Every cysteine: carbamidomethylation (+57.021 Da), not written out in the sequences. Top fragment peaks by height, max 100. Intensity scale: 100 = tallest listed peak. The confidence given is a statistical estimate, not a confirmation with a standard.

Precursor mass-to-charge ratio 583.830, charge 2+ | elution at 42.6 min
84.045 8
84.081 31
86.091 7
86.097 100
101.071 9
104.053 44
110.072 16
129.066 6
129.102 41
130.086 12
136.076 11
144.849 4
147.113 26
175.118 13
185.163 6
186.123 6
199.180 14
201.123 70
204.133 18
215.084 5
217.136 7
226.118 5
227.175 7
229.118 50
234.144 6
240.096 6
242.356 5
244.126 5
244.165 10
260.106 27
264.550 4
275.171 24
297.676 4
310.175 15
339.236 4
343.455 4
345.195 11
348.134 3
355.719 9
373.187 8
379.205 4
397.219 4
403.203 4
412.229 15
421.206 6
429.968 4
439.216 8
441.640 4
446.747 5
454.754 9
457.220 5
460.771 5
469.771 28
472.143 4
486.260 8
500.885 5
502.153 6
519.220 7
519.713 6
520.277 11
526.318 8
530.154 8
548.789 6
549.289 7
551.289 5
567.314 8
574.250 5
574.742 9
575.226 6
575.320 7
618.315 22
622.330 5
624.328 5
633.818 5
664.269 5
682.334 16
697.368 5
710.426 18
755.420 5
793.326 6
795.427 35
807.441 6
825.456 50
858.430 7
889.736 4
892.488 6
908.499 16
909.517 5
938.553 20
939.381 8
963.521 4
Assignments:
ion	m/z
y1 +K	147.11
y2 +G	204.13
y3 +A	275.17
y4 +H	412.23
y7 +KGL	710.43
y7^2	355.72
y8 +D	825.46
y9^2 +I	469.77
y10^2 +L	526.32
b2 +DL	229.12
b7	755.42
b8 +H	892.49
b8^2	446.75
b9 +A	963.52
y1-18	129.10
y1-17	130.09
y2-18	186.12
y8-18	807.44
y9-18^2	460.77
b4-18	439.22
b5-18	567.31
b6-18	624.33
a2	201.12
parent-17^2	575.32
int(AG-28)	101.07
int(AG)	129.07
int(LI-28)	199.18
int(LI)	227.18
int(DK)	244.13
int(GLHA)	379.21
imm. K-17	84.08
imm. L/I	86.10
imm. H	110.07
What it could be: {"DLIDKGLHAGK": 0.99}
Formula: C51H87N15O16 | Intensity explained: 55% | Backbone bonds with an ion: 8 of 10 | Protein match: Alanine--tRNA ligase (alaS, A0ABN3ZBS1) | Protein positions: 823-833 | Species: Bacillus atrophaeus | Measured neutral mass: 1165.645 Da | Order taken from the database: K5-L7

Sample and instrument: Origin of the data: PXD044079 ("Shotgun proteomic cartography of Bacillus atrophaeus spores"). Source organism: Bacillus atrophaeus ATCC 9372. The protease used was trypsin. Data were collected on Q Exactive HF.